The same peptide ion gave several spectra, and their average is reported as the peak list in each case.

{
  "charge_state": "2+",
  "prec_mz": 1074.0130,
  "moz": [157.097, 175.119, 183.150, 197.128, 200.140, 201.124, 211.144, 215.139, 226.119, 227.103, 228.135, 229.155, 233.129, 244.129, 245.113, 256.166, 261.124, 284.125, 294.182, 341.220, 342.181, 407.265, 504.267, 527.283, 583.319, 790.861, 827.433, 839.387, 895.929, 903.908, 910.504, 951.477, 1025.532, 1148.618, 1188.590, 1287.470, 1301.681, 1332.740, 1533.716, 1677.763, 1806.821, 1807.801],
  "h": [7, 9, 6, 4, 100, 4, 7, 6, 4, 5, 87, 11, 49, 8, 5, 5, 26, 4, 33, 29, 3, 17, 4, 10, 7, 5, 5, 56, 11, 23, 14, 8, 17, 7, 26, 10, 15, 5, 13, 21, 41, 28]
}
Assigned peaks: 183.150 -> internal-LP-28, 200.140 -> a2, 211.144 -> internal-LP, 228.135 -> b2, 294.182 -> y2, 341.220 -> b3, 407.265 -> y3, 504.267 -> y8-18^2, 903.908 -> y12^2, 910.504 -> y7, 1025.532 -> y8, 1188.590 -> y9, 1301.681 -> y10, 1806.821 -> y12, 1807.801 -> y12 iso1
Peptide call: NILPC[Glutathione]LYDEFNIIFK [very high, 99%]
Formula: C98H147N21O29S2
Intensity explained: 59%

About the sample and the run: Sample from Escherichia coli. Fragmentation technique: HCD.